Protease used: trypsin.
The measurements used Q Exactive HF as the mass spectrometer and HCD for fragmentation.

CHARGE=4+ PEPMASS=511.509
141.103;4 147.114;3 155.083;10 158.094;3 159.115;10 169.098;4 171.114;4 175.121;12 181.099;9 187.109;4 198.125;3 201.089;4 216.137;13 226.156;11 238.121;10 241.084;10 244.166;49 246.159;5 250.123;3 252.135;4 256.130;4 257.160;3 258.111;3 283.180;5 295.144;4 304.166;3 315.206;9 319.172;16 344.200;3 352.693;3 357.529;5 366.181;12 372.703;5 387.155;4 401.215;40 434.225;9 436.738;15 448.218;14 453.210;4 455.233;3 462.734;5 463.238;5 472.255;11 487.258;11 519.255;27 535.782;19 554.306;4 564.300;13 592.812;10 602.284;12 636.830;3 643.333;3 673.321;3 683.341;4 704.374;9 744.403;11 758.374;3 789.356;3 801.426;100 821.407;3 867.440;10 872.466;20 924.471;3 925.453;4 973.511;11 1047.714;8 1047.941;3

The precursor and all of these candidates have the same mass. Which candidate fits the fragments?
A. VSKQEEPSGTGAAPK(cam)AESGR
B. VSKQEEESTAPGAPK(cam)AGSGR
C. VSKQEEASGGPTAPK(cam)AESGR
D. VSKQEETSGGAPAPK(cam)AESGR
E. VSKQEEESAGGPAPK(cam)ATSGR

Answer: C, VSKQEEASGGPTAPK(cam)AESGR. Matched b and y ions by option: 13 for A, 4 for B, 18 for C, 12 for D and 4 for E.

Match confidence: 90%
Matched peaks: 155.083 GP internal; 158.094 y1-NH3; 159.115 a2; 169.098 b2-H2O; 175.121 y1; 187.109 b2; 198.125 SK-H2O internal; 201.089 EA internal; 216.137 SK internal; 238.121 GPT-H2O internal; 256.130 GPT internal; 258.111 QE internal; 283.180 PK(cam) internal; 315.206 b3; 319.172 y3; 352.693 y6^2; 357.529 y10^3; 387.155 QEE internal; 401.215 y7^2; 436.738 y8^2; 448.218 y4; 487.258 y9^2; 519.255 y5; 535.782 y10^2; 554.306 b5-H2O; 564.300 y11^2; 592.812 y12^2; 683.341 b6-H2O; 704.374 y6; 801.426 y7; 872.466 y8; 973.511 y9